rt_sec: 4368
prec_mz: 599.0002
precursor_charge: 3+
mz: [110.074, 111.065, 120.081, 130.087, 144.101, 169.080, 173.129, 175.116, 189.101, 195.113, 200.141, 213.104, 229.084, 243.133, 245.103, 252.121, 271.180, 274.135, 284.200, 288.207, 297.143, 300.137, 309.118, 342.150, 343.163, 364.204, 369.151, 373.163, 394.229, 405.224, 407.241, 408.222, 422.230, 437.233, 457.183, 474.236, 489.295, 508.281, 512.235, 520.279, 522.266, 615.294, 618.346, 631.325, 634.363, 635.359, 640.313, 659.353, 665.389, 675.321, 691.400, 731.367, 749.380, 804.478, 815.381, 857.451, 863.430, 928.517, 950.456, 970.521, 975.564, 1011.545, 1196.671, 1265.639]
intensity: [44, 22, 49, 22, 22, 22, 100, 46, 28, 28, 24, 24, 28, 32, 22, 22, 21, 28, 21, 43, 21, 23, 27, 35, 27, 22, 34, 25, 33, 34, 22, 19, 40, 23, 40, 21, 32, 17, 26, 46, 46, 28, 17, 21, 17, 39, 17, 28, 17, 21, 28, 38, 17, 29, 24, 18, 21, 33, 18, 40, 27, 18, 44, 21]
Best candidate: LAVVHNGIIENFAELR [firm]
Elemental formula: C81H131N23O23; Theoretical neutral mass: 1793.9788 Da; Precursor error: -0.0 ppm; Share of listed intensity explained: 22%; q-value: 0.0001; Source protein: Glutamine--fructose-6-phosphate aminotransferase [isomerizing] (glmS, Q8NND3); Location: 102-117; Organism: Corynebacterium glutamicum; Order not fixed by the main ion series: L1-V3, V4-N6, I9-E10, F12-E14
Fragment matches: 120.08 is immonium F, 175.12 is y1+, 110.07 is immonium H, 288.21 is y2+, 635.36 is y5+, 394.23 is b8-NH3++, 804.48 is b8+, 691.40 is b7+, 407.24 is internal-AVVH, 284.20 is b3+, 271.18 is y2-NH3+, 749.38 is y6+, 634.36 is b6+

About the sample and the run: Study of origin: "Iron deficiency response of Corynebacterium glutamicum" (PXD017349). The sample material stems from Corynebacterium glutamicum ATCC 13032. Peptides were generated by digestion with trypsin. MS/MS acquired on TripleTOF 6600.